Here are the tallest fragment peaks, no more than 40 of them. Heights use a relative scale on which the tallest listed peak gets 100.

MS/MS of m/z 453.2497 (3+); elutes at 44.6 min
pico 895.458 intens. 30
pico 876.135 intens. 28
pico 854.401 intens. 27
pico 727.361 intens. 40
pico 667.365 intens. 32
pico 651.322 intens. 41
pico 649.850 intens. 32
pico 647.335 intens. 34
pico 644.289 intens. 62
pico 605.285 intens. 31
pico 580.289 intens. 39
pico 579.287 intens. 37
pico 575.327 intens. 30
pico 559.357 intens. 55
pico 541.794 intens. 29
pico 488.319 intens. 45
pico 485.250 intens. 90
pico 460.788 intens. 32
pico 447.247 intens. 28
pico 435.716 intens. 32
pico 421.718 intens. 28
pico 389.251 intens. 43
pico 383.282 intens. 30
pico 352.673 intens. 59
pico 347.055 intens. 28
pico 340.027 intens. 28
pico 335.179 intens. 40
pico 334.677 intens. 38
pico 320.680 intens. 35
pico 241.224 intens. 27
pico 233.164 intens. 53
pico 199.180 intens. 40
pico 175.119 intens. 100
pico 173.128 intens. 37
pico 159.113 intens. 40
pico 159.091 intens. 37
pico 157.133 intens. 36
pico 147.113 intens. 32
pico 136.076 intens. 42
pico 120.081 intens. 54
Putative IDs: {"RRPEEMAVLTR": "confident"}
Modified residues: none
Mass error: -1.7 ppm
Protein match: Uncharacterized protein (CHLRE_04g218100v5, A8ISN1)
Position in protein: 93-103
Measured neutral mass: 1356.727 Da
Residues the ladder does not order: R1-E5
Peaks accounted for:
| m/z | ion |
|---|---|
| 175.119 | y1 |
| 334.677 | b5++ |
| 389.251 | y3 |
| 435.716 | b7++ |
| 447.247 | prec-H2O+++ |
| 485.250 | b8++ |
| 488.319 | y4 |
| 541.794 | b9++ |
| 559.357 | y5 |
| 651.322 | b5-NH3 |

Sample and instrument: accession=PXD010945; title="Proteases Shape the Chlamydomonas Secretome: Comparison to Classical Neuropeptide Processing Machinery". The sample was prepared from Chlamydomonas reinhardtii. Digestion enzyme: trypsin. Instrument | Orbitrap Fusion.